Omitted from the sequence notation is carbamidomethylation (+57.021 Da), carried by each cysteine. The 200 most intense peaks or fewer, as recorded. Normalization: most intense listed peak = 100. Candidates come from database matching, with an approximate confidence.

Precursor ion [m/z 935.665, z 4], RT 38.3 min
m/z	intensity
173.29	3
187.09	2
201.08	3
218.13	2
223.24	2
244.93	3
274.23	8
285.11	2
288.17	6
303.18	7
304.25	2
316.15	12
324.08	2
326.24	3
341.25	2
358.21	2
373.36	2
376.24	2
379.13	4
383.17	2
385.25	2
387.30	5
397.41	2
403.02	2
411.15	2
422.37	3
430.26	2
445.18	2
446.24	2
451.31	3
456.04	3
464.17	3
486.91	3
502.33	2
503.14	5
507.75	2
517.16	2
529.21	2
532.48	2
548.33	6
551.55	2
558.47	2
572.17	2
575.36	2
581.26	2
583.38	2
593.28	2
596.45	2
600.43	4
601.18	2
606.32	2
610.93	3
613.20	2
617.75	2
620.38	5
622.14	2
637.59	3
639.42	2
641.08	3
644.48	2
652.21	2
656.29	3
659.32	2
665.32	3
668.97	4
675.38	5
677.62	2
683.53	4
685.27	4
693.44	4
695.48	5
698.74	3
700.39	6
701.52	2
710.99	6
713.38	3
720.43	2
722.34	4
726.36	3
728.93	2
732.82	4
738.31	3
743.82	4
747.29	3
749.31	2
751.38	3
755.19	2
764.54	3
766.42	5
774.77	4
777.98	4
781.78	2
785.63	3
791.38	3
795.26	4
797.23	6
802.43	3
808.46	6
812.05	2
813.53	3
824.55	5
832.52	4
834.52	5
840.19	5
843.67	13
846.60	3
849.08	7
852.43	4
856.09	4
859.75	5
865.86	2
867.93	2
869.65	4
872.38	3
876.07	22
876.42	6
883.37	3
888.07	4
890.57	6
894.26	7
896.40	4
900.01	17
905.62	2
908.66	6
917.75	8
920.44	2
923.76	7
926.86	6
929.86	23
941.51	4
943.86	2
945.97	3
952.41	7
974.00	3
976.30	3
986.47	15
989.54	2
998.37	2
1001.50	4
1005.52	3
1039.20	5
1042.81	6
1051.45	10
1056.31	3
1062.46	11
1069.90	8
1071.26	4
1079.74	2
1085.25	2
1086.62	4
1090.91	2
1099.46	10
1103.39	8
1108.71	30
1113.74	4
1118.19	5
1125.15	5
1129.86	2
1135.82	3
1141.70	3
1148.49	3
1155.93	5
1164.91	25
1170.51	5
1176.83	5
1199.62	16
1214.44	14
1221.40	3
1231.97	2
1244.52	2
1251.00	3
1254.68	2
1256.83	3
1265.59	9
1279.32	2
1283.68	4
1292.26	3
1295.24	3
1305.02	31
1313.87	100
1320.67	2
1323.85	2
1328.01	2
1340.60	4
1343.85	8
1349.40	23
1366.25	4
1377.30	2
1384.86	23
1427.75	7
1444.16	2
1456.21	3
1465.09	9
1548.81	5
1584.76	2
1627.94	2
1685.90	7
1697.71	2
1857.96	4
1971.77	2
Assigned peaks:
y2 +VR 274.23
y6 675.38
y10 1005.52
y11 +G 1062.46
y12 +H 1199.62
y15 +YAD 1548.81
y16 +H 1685.90
y16²⁺ 843.67
y18²⁺ +GD 929.86
y20²⁺ +ML 1051.45
y21²⁺ +N 1108.71
y22²⁺ +L 1164.91
y23²⁺ +V 1214.44
y25²⁺ +PT 1313.87
y25³⁺ 876.07
y26²⁺ +A 1349.40
y26³⁺ 900.01
y27²⁺ +A 1384.86
y28²⁺ +C 1465.09
b2 +AE 201.08
b3 +D 316.15
b6 +VSY 665.32
y21-H2O²⁺ 1099.46
a3 288.17
y25-H2O²⁺ or y25-NH3²⁺ 1305.02
Best hit: AEDVSYFCAAPTVLNMLGDHYADHGGATTGDNDVR
Match confidence: very high, 99%
Mods: only the fixed ones
Share of listed intensity explained: 42%
Bond coverage: 19 of 34
Observed mass: 3738.631 Da
Residues whose order the peaks leave open: A1-E2, V4-Y6, P11-T12, M16-L17, G18-D19, Y21-D23, G26-T29, G30-D33, V34-R35

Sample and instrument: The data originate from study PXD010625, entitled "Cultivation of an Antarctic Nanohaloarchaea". The sample: run type: fraction series; organism: Candidatus Nanohaloarchaeum antarcticus with Halorubrum lacusprofundi (enrichment co-culture); material: cells (whole cell protein extract); extract: SDS-PAGE gel slice, in-gel trypsin digest; fraction: gel slice 52-95 kDa. Digestion: trypsin. The mass spectrometer was Orbitrap Fusion Lumos. Expect fragment mass errors of up to 0.5 m/z.